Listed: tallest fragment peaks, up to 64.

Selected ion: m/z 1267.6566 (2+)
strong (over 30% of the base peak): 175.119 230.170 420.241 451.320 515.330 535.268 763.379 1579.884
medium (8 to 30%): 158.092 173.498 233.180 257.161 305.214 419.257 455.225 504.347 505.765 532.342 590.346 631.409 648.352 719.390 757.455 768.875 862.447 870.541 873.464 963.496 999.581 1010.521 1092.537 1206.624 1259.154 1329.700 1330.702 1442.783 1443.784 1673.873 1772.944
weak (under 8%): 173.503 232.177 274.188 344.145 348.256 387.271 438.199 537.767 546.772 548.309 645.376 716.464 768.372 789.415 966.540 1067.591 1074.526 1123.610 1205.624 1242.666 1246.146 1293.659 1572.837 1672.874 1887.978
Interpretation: (+304.21)-DDLDVTELSNEELLEQLVR
Chance of being right: 99%
Other possibilities: none in contention
Error: -3.8 ppm
Matched intensity: 59%
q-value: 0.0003
Measured neutral mass: 2533.299 Da
Order not fixed by the main ion series: N10-E11, L14-E15
Annotation: y1 (175.119), y2 (274.188), y3 (387.271), y4 (515.330), y6 (757.455), y7 (870.541), y8 (999.581), y10 (1242.666), y11 (1329.700), y12 (1442.783), y14 (1672.874), b1 (420.241), b2 (535.268), b3 (648.352), b4 (763.379), b5 (862.447), b6 (963.496), b7 (1092.537), b8 (1205.624), y1-NH3 (158.092), y2-NH3 (257.161), b7-H2O (1074.526), parent-NH3²⁺ (1259.154), internal DLD (344.145), tag ion (305.214), b8 13C (1206.624), y11 13C (1330.702), y12 13C (1443.784)

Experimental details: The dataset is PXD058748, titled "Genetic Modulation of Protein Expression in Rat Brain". The origin of the sample is Rattus norvegicus. Sample details: material: whole brain. Enzyme: trypsin. How were the spectra acquired? On Orbitrap Fusion, using HCD.